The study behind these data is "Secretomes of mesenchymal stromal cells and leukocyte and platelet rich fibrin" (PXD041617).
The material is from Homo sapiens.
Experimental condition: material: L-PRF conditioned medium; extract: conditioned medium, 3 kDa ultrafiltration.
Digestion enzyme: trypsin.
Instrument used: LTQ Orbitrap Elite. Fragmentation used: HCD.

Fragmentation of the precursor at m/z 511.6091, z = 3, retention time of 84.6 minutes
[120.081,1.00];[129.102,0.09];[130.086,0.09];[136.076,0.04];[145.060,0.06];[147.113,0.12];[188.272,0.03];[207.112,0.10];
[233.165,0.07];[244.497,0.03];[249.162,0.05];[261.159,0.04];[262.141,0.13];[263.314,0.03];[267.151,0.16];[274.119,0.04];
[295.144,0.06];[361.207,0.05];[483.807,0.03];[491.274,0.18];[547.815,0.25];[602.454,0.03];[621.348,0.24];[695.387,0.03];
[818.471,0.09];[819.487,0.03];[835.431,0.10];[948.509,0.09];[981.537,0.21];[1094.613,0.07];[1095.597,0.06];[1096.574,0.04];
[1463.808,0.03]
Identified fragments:
* 120.081 = F immonium
* 129.102 = y1-18
* 130.086 = y1-17
* 136.076 = Y immonium
* 145.060 = b2
* 147.113 = y1
* 233.165 = FL-28 internal
* 261.159 = FL internal
* 262.141 = y2
* 267.151 = FF-28 internal
* 274.119 = b3-18
* 295.144 = FF internal
* 361.207 = y3
* 491.274 = y8^2
* 547.815 = y9^2
* 621.348 = y10^2
* 818.471 = y7
* 981.537 = y8
* 1094.613 = y9
Leading candidate: GSFFLYSRLTVDK, confident, 99%
PTMs: none
Intensity explained: 81%
Bond coverage: 8 of 12
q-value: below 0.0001
Protein: Immunoglobulin heavy constant gamma 4 (IGHG4, P01861)
Position in protein: 282-294
Species: Homo sapiens
Measured neutral mass: 1531.805 Da
Stretches of unproven order: G1-S2, S7-T10